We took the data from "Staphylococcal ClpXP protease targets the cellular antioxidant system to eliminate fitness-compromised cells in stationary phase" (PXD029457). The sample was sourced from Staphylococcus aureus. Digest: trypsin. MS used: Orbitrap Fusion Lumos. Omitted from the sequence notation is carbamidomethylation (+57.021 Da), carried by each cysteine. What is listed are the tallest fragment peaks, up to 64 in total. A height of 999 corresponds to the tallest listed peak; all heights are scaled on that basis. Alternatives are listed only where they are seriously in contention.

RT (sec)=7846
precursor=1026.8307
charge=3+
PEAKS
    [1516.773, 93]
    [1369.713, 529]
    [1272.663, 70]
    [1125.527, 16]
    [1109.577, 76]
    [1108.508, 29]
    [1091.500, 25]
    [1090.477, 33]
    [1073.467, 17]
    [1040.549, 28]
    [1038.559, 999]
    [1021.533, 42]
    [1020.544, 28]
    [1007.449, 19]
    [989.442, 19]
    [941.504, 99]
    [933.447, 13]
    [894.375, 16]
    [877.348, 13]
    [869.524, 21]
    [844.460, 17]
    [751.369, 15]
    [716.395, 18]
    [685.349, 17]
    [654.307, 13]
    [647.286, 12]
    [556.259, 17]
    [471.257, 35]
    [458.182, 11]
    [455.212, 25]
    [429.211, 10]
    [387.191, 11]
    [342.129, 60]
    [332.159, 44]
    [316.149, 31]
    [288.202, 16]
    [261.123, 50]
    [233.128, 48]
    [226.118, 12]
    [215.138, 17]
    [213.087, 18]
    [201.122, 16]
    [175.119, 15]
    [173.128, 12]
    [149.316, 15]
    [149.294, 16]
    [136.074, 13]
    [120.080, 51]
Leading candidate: SLDAMFNDLTPDEIFPYAPPQGIEELR
Probability: 0.99
Modified residues: none
Mass error: +0.3 ppm
Explained intensity: 93%
Cleavages seen: 16 of 26
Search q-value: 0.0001
Specificity: one end was not made by the enzyme
Order taken from the database: S1-L2, M5-D8, P11-I14, G22-E25
Matched peaks:
120.08	Imm-F
136.07	Imm-Y
173.13	a2
175.12	y1
201.12	b2
213.09	int(PD)
215.14	int(LT)
226.12	int(PQ)
233.13	int(PY-CO)
261.12	int(PY)
288.20	y2
316.15	b3
332.16	int(PYA)
342.13	int(PDE)
387.19	b4
429.21	int(PYAP)
455.21	int(PDEI)
471.26	y8^2
647.29	b6-H2O
654.31	int(PQGIEE)
685.35	y12^2
716.40	y6
844.46	y7
877.35	b8-NH3
894.38	b8
941.50	y8
989.44	b9-H2O
1007.45	b9
1020.54	y9-H2O
1021.53	y9-NH3
1038.56	y9
1090.48	b10-H2O
1108.51	b10
1109.58	y10
1272.66	y11
1369.71	y12
1516.77	y13